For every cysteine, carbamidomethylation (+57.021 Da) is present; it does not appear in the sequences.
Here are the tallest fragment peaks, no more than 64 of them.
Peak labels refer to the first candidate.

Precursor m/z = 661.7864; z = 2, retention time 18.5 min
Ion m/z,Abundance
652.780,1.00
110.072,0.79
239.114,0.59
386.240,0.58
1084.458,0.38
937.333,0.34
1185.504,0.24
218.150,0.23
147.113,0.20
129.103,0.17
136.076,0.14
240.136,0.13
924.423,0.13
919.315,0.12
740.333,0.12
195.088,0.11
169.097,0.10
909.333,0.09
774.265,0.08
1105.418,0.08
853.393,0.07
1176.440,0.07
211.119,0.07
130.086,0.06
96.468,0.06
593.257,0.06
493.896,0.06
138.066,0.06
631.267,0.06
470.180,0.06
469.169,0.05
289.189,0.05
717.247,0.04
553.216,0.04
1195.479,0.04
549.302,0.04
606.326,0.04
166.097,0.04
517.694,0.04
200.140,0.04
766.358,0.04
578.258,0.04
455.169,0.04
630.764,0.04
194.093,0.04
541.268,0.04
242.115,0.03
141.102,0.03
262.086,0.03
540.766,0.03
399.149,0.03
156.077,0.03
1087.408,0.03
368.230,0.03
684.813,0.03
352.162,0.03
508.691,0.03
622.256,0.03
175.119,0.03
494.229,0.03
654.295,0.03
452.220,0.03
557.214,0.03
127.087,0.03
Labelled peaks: y1 +K 147.113, y2 +A 218.150, y3 +A 289.189, y4 +P 386.240, y5 +Y 549.302, y6 +G 606.326, y7 +C 766.358, y8 +S 853.393, y9 +A 924.423, y10 +C 1084.458, y11 +T 1185.504, y11^2 593.257, b2 +HT 239.114, b3 +C 399.149, b4 +A 470.180, b5 +S 557.214, b6 +C 717.247, b7 +G 774.265, b8 +Y 937.333, b8^2 469.169, b9^2 +P 517.694, b10 +A 1105.418, b10^2 553.216, b11 +A 1176.440, y1-H2O 129.103, y1-NH3 130.086, y2-H2O 200.140, y4-H2O 368.230, b8-H2O 919.315, b9-H2O^2 508.691, b10-H2O 1087.408, a2 211.119, a8 909.333, prec-H2O^2 652.780, int. PA-CO 141.102, int. PA 169.097, int. PAA 240.136, int. TC 262.086, immonium H 110.072, immonium Y 136.076
Proposed peptide: HTCASCGYPAAK
Confidence: 0.99
Alternative assignments: n/a
Elemental formula: C54H83N17O18S2
Precursor mass error: +3.0 ppm
Share of listed intensity explained: 86%
Cleavages seen: 11 of 11
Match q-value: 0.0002
Protein's organism: Pristionchus pacificus
Order not fixed by the main ion series: none

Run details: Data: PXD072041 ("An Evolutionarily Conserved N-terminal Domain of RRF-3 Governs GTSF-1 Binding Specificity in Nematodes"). The study covers Caenorhabditis briggsae and Pristionchus pacificus. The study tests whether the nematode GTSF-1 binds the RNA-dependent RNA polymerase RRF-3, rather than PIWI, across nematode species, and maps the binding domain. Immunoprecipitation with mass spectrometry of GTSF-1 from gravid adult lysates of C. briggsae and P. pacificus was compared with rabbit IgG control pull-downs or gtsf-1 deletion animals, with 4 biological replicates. enzyme=trypsin. The spectra come from Q Exactive Plus, and fragmentation was by HCD.